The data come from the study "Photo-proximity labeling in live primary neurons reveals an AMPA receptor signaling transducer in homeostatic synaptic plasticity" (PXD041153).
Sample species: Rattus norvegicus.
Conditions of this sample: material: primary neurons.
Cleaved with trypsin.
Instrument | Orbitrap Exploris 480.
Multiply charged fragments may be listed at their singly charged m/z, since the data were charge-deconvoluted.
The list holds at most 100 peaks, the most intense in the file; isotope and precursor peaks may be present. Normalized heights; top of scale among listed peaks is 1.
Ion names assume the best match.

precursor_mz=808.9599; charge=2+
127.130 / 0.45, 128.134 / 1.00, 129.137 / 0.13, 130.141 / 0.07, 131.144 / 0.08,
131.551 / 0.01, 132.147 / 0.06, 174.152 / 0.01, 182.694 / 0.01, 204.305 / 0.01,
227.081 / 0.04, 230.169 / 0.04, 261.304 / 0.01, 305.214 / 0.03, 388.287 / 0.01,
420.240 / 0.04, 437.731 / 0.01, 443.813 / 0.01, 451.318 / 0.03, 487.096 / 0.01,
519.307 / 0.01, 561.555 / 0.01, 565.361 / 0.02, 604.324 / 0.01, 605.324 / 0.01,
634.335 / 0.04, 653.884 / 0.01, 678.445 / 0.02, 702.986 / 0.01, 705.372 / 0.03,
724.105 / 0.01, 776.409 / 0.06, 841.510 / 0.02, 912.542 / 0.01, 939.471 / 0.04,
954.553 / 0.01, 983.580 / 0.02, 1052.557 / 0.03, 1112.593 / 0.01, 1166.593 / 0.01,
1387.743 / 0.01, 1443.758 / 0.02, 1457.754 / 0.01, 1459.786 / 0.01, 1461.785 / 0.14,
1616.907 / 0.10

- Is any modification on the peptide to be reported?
  Yes, record a TMTpro tag on the N-terminus and a TMTpro tag on K9.

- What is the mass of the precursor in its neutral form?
  Subtract 1.00728 from the m/z and multiply the result by 2: 1615.905 Da.

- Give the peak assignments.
  - 451.318: y1 +K[+304.2071]
- 565.361: y2 +N
- 678.445: y3 +L
- 841.510: y4 +Y
- 912.542: y5 +A
- 983.580: y6 +A
- 420.240: b1 +[+304.2071]-D
- 519.307: b2 +V
- 634.335: b3 +D
- 705.372: b4 +A
- 776.409: b5 +A
- 939.471: b6 +Y
- 1052.557: b7 +L
- 1166.593: b8 +N
- 1616.907: prec
- 305.214: cleaved tag
- 127.130: reporter ion
- 128.134: reporter ion
- 129.137: reporter ion
- 130.141: reporter ion
- 131.144: reporter ion
- 132.147: reporter ion

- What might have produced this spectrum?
  [+304.2071]-DVDAAYLNK[+304.2071] 99%